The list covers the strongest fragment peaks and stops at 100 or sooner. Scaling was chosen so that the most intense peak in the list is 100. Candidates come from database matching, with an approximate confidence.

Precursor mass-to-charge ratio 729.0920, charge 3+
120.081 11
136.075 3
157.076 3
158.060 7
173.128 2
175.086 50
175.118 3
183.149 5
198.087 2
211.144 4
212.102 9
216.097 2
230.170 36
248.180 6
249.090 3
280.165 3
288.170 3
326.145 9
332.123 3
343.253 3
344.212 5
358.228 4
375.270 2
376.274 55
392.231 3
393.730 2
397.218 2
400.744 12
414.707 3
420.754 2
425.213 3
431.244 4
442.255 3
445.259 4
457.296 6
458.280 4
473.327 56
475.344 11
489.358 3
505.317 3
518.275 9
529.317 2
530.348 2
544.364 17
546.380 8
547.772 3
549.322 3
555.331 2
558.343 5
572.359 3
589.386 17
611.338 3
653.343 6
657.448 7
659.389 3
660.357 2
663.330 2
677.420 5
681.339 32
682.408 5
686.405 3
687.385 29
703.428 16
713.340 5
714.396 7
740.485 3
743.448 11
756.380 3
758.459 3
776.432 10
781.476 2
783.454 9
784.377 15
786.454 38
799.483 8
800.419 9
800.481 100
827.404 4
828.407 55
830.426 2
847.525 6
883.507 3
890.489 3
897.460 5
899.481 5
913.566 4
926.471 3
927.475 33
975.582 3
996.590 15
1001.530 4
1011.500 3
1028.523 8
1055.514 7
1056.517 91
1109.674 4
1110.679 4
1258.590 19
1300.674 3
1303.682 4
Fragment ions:
  376.274 y1
  473.327 y2
  544.364 y3
  657.448 y4
  358.228 b1
  445.259 b2
  558.343 b3
  687.385 b4
  786.454 b5
  883.507 b6
  996.590 b7
  1109.674 b8
  740.485 y5-CH4SO
  530.348 a3
  659.389 a4
  758.459 a5
  230.170 intact tag
  1110.679 b8 isotope
Ranking:
1) [TMT6plex]-QSIEVPIIGNTM[Oxidation]LAPK[TMT6plex] 99%
Modifications: a TMT 6/10/11-plex tag on the N-terminus, oxidation on M12 and a TMT 6/10/11-plex tag on K16 | Calculated mass: 2184.2594 Da | Mass error: -2.4 ppm | Cleavages seen: 12 of 15 | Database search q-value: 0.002

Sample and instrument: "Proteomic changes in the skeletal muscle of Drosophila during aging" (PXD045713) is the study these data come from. Biological source: Drosophila melanogaster. Conditions of this sample: run type: fraction series; strain: w1118; material: thorax (skeletal muscle), male; mixed conditions: age 1 week and 8 weeks; fraction: 3. Proteins were cut into peptides with trypsin. Fragmentation was carried out by HCD, with Orbitrap Fusion as the instrument.